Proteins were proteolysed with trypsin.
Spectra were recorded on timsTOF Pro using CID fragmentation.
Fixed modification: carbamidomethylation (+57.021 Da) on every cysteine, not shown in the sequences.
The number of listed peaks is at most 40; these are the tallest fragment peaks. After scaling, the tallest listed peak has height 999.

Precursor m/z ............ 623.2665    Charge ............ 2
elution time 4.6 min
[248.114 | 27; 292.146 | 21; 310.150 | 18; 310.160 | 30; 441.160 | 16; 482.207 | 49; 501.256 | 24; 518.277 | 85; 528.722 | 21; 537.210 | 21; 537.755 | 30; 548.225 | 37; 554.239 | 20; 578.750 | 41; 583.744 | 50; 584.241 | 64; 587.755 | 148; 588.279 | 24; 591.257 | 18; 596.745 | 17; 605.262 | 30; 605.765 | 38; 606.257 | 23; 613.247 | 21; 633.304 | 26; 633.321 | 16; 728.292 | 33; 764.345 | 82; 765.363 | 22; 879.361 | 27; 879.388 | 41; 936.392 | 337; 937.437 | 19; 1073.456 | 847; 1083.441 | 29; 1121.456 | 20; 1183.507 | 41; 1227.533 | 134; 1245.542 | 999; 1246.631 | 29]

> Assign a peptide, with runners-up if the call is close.
#1 ATHGDMDQNTR - confident

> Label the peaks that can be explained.
518.277 is y4, 633.304 is y5, 764.345 is y6, 879.361 is y7, 936.392 is y8, 1073.456 is y9, 587.755 is y10^2+, 310.150 is b3, 482.207 is b5, 613.247 is b6, 501.256 is y4-NH3, 528.722 is y9-NH3^2+, 578.750 is y10-H2O^2+, 292.146 is b3-H2O, 1245.542 is precursor, 441.160 is int(HGDM)

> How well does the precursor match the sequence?
Calculation gives m/z 623.2675, hence an error of -1.6 ppm.

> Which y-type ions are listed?
y4, y5, y6, y7, y8, y9 and y10.

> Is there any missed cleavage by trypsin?
None.